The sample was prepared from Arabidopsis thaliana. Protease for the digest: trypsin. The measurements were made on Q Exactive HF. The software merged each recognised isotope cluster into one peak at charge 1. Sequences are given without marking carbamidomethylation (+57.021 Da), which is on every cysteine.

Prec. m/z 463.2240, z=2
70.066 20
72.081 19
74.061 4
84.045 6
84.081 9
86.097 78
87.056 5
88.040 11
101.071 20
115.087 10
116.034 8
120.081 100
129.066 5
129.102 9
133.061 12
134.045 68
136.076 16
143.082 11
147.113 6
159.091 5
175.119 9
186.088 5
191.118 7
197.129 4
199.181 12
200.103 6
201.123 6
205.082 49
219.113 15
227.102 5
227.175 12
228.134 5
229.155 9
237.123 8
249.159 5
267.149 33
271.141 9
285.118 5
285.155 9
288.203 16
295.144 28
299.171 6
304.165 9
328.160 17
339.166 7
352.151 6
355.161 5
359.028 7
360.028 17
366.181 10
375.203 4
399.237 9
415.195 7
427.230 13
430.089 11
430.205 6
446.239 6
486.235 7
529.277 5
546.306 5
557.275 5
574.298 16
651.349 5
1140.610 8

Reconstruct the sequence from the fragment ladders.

Precursor m/z 463.2240, charge 2+, neutral mass 924.433 Da.

y-ion series, C-terminus onward, starting at 19.018 (water plus a proton):
y1 134.045: +115.027 = D
y2 205.082: +71.037 = A
y3 352.151: +147.069 = F
The last y ion falls 573.29 short of MH+, which corresponds to a gap, left open

From a start of one proton (1.007), the b ions read from the N-terminal end:
b2 143.082: +142.075 = maybe A + A
b3 271.141: +128.059 = Q
b4 328.160: +57.019 = G
b5 427.230: +99.070 = V
b6 574.298: +147.068 = F
From the final b ion to the full peptide (MH+, water subtracted): 333.13 = a gap that fits F + W, or M(+15.99) + W (order open)

The steps fix [142.075 Da]QGVFFAD, where a mass stands for residues that they leave open.

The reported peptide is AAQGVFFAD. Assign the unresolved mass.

- AA: calculated 142.074, observed 142.075
Peptide mass: 924.434 Da (calculated).

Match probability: 99%
Fragment annotation:
y1	134.045
y2	205.082
y3	352.151
b2	143.082
b3	271.141
b4	328.160
b5	427.230
b6	574.298
y1-H2O	116.034
b6-NH3	557.275
a2	115.087
a5	399.237
a6	546.306
internal QGV	285.155
internal GVF	304.165
internal FFA	366.181
imm(V)	72.081
imm(Q-NH3)	84.045
imm(D)	88.040
imm(Q)	101.071
imm(F)	120.081